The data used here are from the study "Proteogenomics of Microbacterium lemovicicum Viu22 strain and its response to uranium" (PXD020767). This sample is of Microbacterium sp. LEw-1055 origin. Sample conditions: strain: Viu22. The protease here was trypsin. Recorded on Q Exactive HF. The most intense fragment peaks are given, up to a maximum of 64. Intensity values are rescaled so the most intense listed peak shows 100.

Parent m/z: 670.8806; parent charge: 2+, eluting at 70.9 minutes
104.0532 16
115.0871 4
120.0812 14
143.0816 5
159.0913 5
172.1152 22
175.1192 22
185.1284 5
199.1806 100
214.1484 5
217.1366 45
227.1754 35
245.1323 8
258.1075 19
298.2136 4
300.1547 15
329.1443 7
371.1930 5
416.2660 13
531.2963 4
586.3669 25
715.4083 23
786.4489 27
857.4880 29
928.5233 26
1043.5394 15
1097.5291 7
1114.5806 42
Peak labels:
115.0871,internal AA-CO
143.0816,internal AA
175.1192,y1
185.1284,internal IA
199.1806,a2
227.1754,b2
258.1075,internal ADA
298.2136,b3
300.1547,internal IAD
329.1443,internal ADAA
371.1930,internal IADA
416.2660,y3
586.3669,y5
715.4083,y6
786.4489,y7
857.4880,y8
928.5233,y9
1043.5394,y10
1114.5806,y11
Top hit: IIADAAAEGLIQR
Reliability: 0.99
Other possibilities: none close
Modifications: none
Molecular formula: C58H101N17O19
Calculated mass: 1339.7460 Da
Error: +0.5 ppm
Cleavages seen: 9 of 12
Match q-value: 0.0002
Protein: Small ribosomal subunit protein uS2 (rpsB, A0A147EVH8)
Position in protein: 217-229
Measured neutral mass: 1339.747 Da
Order not shown by the fragments: G9-L10, I11-Q12